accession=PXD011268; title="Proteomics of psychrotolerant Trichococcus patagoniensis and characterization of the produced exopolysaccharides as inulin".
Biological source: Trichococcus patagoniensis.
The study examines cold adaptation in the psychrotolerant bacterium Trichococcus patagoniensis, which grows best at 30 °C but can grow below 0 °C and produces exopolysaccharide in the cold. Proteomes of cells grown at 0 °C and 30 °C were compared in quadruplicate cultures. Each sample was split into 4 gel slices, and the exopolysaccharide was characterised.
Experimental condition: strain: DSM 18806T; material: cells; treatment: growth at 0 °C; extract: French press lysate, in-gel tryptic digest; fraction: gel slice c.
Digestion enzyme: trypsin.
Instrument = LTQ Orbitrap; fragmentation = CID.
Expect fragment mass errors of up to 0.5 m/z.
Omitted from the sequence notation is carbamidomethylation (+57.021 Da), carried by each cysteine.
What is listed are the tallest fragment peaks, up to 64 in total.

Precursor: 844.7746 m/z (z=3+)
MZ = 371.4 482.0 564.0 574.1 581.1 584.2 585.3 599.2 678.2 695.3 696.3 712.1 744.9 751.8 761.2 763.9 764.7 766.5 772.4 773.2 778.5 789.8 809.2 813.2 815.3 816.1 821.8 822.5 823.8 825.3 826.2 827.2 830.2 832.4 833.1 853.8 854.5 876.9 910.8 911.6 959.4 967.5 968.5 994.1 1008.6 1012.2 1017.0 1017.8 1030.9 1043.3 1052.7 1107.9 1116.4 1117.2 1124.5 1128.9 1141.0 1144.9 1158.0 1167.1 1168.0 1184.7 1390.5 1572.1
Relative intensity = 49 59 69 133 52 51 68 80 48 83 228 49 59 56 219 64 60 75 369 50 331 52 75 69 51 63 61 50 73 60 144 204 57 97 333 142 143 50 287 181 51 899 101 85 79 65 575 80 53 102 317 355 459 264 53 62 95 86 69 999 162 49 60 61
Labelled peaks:
599.2,b6
695.3,b7-NH3
744.9,y21³⁺
761.2,y14²⁺ or y7
778.5,y22³⁺
825.3,y15²⁺
830.2,b16²⁺
853.8,y16²⁺
910.8,y17²⁺
967.5,y18²⁺
1017.0,y19²⁺
1043.3,b20²⁺ or y20-H2O²⁺
1052.7,y20²⁺
1116.4,y21²⁺
1167.1,y22²⁺
1184.7,b23-H2O²⁺
Ranking: {"AQTQAVLNGEEPVAHILPCGGDKK": 0.99}
Chemical formula: C108H178N32O36S | Theoretical neutral mass: 2531.2802 Da | Matched intensity: 49% | Cleavages seen: 9 of 23 | Protein's organism: Trichococcus patagoniensis | Measured neutral mass: 2531.302 Da